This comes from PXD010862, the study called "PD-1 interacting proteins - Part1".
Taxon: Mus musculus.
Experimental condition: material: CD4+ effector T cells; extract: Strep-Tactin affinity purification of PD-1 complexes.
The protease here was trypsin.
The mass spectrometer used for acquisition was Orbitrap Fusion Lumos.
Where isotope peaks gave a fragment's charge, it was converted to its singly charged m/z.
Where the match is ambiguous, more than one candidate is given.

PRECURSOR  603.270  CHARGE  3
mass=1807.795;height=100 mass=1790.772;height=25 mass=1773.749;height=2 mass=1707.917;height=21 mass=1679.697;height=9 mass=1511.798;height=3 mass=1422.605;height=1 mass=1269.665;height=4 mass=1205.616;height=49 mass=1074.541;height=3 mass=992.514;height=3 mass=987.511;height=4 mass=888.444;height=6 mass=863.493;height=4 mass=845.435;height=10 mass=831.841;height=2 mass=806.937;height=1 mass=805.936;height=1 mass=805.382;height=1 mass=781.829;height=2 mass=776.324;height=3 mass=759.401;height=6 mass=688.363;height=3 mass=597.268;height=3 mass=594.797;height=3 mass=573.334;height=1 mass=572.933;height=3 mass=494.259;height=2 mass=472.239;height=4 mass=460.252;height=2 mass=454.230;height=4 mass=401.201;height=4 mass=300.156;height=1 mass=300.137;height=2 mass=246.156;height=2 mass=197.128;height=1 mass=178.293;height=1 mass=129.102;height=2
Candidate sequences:
1) KQELEEIC[+57.0215]HDLEAR with a calcium ion in place of two protons (+37.947 Da); the site is not settled [0.40]
Neutral mass: 1806.788 Da
Labelled peaks: 246.16 -> y2; 597.27 -> precursor-H2O 3+; 776.32 -> y12 2+; 781.83 -> b12 2+; 831.84 -> y13-NH3 2+; 1422.61 -> y11; 1679.70 -> y13; 1807.80 -> precursor